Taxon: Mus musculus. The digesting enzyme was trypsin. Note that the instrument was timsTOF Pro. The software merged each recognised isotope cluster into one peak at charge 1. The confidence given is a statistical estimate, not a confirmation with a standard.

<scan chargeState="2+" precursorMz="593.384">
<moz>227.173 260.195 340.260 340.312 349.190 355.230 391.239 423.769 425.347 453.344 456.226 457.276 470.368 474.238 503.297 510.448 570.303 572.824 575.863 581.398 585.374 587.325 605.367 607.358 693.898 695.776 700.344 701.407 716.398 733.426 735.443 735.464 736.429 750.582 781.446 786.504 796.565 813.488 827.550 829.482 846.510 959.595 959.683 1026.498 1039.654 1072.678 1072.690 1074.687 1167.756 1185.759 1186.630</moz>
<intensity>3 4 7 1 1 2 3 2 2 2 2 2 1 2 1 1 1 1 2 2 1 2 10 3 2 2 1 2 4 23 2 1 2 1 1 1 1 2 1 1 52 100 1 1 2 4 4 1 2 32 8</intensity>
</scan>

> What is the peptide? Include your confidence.
LLLLQK(+86.04)MLK
Assignment confidence: 90%

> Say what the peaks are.
b2 227.17
y2 260.20
b3 340.26
y3 391.24
a4 425.35
b4 453.34
internal QK(+86.04)M 474.24
b5 581.40
internal LQK(+86.04)M 587.33
y4 605.37
y5-NH3 716.40
y5 733.43
y6-NH3 829.48
y6 846.51
y7 959.60
b8 1039.65
y8 1072.68
precursor 1185.76

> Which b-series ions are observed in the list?
b2, b3, b4, b5 and b8.

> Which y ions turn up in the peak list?
y2, y3, y4, y5, y6, y7 and y8.

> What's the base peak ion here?
The peak at m/z 959.595 is assigned to y7, which represents the last 7 residues (LLQKMLK), charge 1+.

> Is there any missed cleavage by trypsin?
Missed sites: 0.